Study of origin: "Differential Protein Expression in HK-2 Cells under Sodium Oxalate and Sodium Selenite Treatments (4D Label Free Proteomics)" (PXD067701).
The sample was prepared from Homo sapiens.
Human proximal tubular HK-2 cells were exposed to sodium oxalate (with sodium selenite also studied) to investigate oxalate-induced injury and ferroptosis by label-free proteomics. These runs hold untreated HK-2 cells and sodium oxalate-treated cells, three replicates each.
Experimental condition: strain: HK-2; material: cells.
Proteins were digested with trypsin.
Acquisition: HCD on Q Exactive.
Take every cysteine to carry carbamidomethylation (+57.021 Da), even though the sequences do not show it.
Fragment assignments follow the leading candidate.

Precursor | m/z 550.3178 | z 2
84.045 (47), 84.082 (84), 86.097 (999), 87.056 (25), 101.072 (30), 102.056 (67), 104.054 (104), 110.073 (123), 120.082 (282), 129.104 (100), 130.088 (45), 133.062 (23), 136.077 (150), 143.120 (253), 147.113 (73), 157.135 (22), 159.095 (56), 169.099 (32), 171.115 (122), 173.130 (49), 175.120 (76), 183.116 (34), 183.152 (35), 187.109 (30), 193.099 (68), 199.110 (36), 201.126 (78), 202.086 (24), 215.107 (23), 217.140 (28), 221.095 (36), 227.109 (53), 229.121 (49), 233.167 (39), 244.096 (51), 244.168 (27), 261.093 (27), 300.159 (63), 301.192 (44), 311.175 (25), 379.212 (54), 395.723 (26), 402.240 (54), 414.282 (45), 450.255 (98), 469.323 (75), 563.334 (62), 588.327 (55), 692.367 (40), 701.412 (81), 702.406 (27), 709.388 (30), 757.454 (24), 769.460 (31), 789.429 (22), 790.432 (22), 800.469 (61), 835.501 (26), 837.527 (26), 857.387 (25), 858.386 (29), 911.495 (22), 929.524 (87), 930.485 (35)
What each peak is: imm(E-H2O) (84.045); imm(K-NH3) (84.082); imm(L/I) (86.097); imm(E) (102.056); y1-H2O (129.104); y1-NH3 (130.088); a2 (143.120); y1 (147.113); imm(W) (159.095); b2 (171.115); int(EV-CO) (201.126); int(EV) (229.121); y2 (244.168); b3 (300.159); y3 (301.192); y4 (402.240); y5 (588.327); y6 (701.412); y7 (800.469); y8-H2O (911.495); y8 (929.524)
Best candidate: GIEVLWTGPK [99%]
Modified residues: none | Theoretical neutral mass: 1098.6073 Da | Mass error: +12.4 ppm | Source protein: Protein O-GlcNAcase (OGA, O60502) | Protein positions: 244-253 | Organism: Homo sapiens | Neutral mass: 1098.621 Da | Peptide ends: one end was not made by the enzyme | Residues the ladder does not order: G1-I2